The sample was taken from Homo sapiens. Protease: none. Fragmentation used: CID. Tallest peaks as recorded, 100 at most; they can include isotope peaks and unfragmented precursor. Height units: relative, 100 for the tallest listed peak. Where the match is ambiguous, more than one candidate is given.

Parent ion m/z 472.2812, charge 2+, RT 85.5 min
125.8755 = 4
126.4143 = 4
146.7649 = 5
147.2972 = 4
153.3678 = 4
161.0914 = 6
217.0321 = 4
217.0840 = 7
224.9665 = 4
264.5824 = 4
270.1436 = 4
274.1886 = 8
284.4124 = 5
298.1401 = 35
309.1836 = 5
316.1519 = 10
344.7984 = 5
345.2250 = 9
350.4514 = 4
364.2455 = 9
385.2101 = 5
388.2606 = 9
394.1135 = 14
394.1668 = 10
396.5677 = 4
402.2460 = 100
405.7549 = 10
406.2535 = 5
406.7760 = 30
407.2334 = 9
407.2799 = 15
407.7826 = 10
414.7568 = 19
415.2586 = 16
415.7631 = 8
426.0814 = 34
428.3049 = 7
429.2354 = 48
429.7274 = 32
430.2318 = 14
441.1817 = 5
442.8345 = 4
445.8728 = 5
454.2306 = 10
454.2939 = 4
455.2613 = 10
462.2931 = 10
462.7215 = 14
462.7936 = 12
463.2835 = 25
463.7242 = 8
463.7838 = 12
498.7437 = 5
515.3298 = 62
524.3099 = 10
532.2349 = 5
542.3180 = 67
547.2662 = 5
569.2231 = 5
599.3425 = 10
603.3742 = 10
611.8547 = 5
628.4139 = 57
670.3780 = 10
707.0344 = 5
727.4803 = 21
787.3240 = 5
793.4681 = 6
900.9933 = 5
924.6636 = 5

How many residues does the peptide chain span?
Length: 9 residues.

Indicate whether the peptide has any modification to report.
No, nothing to report.

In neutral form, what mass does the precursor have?
942.548 Da, where the mass equals 2 times (m/z − 1.00728).

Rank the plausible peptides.
DTVLIGAVR
Assignment confidence: 99%

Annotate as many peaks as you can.
- y_4, 402.2460
- b_5, 542.3180
- y_5, 515.3298
- y_6, 628.4139
- b_4, 429.2354
- b_3-H2O, 298.1401
- p-H2O 2+, 463.2835
- y_7, 727.4803
- p-H2O 2+ isotope, 463.7838
- b_3, 316.1519
- b_5-H2O, 524.3099
- b_7, 670.3780
- b_6, 599.3425
- y_3, 345.2250
- y_7 2+, 364.2455
- y_2, 274.1886
- b_2, 217.0840

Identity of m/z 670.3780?
For m/z 670.3780, the assignment is b_7: the first 7 residues (DTVLIGA), charge 1+.